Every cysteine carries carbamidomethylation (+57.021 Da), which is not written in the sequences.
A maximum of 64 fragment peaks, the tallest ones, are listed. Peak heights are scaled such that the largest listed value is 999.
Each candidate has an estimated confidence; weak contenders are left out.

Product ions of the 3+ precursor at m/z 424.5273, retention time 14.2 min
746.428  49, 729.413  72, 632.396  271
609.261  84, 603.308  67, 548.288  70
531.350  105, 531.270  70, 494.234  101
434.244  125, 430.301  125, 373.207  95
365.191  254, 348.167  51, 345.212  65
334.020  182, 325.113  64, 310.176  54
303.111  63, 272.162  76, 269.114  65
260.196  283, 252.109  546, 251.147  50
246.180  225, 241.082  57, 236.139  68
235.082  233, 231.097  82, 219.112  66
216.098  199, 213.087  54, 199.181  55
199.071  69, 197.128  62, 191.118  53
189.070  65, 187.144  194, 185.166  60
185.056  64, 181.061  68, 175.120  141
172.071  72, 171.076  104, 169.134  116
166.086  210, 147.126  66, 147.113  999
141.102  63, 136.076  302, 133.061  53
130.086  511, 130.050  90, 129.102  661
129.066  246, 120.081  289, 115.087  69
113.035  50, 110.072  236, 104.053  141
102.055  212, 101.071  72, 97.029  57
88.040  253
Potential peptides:
1) NHLEDDNGMVK (high)
Mods: none; Elemental formula: C51H82N16O20S; Mass error: -0.9 ppm; Bond coverage: 8 of 10; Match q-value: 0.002; Order not shown by the fragments: N1-H2, G8-M9
Peak labels:
Imm-D: 88.040
Imm-E: 102.055
Imm-M: 104.053
Imm-H: 110.072
y1-H2O: 129.102
y1-NH3: 130.086
y1: 147.113
b2-NH3: 235.082
y2: 246.180
b2: 252.109
internal-NGM: 303.111
b3-NH3: 348.167
b3: 365.191
y4: 434.244
b4: 494.234
y5: 548.288
b5: 609.261

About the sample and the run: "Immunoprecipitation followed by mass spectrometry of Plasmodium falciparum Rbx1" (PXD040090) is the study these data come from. Derived from Plasmodium falciparum 3D7. Recorded for this sample: genotype: episomal PfRbx1-myc expression; treatment: Myc-Trap immunoprecipitation; extract: anti-Myc immunoprecipitate eluate. Digestion of the proteins employed trypsin. Instrument: Q Exactive HF (fragmentation by HCD).